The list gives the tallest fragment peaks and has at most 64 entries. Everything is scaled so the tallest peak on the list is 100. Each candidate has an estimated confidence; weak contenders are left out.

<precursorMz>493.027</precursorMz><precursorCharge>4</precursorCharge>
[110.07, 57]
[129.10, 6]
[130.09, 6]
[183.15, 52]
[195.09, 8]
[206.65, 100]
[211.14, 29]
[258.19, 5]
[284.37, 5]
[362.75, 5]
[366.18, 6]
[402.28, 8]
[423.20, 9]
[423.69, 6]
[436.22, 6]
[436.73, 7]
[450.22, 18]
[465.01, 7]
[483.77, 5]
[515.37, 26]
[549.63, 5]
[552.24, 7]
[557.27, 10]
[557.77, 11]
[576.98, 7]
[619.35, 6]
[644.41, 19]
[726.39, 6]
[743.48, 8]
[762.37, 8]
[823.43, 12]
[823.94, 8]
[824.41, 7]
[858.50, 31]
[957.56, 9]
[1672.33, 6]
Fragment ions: H immonium at 110.07 | a2 at 183.15 | y7 at 858.50 | b2 at 211.14 | y4 at 515.37 | y5 at 644.41 | y14^2+ at 823.43 | y8 at 957.56 | internal-LGHD at 423.20 | y6 at 743.48 | y3 at 402.28 | internal-GH at 195.09 | internal-HDL at 366.18 | y1-NH3 at 130.09 | y12^2+ at 726.39 | y1-H2O at 129.10 | y16^3+ at 619.35 | y4^2+ at 258.19
Putative peptide: LPLGHDLEHVDVELVRK (0.99)
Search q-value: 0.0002 | Residues the ladder does not order: G4-H5, D6-H9, V15-K17

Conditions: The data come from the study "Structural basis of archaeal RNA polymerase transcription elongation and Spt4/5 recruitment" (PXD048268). The sample material stems from Pyrococcus furiosus. Experimental condition: strain: HisOnly; material: His-tag affinity eluate from cell lysate; genotype: plasmid expressing 6xHis-tag only; treatment: pulldown bait: His-tag only (control); time: 12 hours growth; medium: half-strength SME with yeast extract, peptone, pyruvate; setting: 95 °C, anaerobic. The proteins underwent trypsin digestion. Measurements were performed with Q Exactive HF as the instrument.